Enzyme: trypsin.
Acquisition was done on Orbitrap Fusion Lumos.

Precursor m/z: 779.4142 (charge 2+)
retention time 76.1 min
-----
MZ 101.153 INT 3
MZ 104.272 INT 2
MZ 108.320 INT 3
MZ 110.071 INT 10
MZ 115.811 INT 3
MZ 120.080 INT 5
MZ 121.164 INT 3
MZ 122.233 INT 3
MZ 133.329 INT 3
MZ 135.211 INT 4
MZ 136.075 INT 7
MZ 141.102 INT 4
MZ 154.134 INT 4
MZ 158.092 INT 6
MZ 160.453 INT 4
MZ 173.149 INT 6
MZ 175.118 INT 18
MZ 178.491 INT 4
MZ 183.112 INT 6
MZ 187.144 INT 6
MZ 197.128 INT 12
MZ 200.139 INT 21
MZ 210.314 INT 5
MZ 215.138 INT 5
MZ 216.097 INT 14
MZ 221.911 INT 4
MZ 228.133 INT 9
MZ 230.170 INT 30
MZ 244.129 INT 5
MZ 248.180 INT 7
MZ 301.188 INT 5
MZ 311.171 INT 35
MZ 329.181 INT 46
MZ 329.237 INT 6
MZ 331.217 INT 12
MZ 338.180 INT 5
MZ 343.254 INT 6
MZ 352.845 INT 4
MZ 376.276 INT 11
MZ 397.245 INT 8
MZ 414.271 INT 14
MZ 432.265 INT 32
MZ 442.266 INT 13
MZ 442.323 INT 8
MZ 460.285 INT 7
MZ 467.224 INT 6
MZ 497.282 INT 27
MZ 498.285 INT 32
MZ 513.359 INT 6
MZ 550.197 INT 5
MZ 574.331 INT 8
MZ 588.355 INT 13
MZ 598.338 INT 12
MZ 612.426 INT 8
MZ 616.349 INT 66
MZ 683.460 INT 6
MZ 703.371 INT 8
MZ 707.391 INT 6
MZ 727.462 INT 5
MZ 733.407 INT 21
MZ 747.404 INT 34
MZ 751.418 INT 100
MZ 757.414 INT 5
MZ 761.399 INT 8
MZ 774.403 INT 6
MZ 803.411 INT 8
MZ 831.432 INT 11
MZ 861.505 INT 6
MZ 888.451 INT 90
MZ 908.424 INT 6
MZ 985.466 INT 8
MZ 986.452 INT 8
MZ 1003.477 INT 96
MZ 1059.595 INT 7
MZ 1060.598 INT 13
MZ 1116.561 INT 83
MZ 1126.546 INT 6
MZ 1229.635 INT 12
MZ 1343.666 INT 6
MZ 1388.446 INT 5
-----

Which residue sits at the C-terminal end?
Arginine, symbol R.

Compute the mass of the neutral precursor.
1556.814 Da, found by subtracting 1.00728 from the m/z and multiplying the difference by 2.

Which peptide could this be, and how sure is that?
LTNILDGGAENTALR, 99%

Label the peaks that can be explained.
y1-NH3 158.092, y1 175.118, a2 187.144, b2-H2O 197.128, internal-NI-CO 200.139, b2 215.138, internal-TN 216.097, internal-NI 228.133, a3 301.188, b3-H2O 311.171, b3 329.181, a4 414.271, b4 442.266, y4 460.285, y5 574.331, y6 703.371, y7 774.403, y8 831.432, y9 888.451, y10-H2O 985.466, y10-NH3 986.452, y10 1003.477, y11 1116.561, y12 1229.635

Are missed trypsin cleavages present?
None.

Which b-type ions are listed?
b2, b3 and b4.

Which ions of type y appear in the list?
y1, y4, y5, y6, y7, y8, y9, y10, y11 and y12.

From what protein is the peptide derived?
Acyl-coenzyme A oxidase (ACOX2, A0ABI7YSE2), residues 36 to 50.